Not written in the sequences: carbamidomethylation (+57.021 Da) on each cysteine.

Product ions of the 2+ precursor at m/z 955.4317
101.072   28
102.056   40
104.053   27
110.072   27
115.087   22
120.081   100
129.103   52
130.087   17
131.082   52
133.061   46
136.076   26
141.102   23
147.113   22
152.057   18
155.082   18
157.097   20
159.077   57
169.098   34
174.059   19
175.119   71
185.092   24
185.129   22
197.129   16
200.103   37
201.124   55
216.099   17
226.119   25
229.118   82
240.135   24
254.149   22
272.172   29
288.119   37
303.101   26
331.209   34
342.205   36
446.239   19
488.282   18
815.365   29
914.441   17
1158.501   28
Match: DLIAQIDEVNAS(ph)DDGVR
Assignment confidence: confident, 99%
Modifications: phosphorylation on S12
Elemental formula: C75H125N22O34P
Matched intensity: 33%
Observed mass: 1908.849 Da
Residues the ladder does not order: D1-L2, A4-D13, G15-V16
Ions assigned: {"immonium Q": 101.072, "immonium E": 102.056, "y1": 175.119, "a2": 201.124, "b2": 229.118, "y3": 331.209, "b3": 342.205, "y4": 446.239, "y8-98": 815.365, "y9-98": 914.441, "y11-98": 1158.501}

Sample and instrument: Source organism: Neurospora crassa. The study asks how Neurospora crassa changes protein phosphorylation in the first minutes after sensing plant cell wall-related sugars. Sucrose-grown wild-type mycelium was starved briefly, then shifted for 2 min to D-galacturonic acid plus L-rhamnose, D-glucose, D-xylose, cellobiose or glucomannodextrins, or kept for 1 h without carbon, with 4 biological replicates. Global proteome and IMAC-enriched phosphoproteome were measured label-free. Recorded for this sample: strain: FGSC 2489; genotype: wild type; medium: Vogel's salts, pre-grown on 2% sucrose; treatment: glucomannodextrins; dose: 2 mM; time: 2 minute; extract: IMAC phosphopeptide enrichment. Instrument | Q Exactive.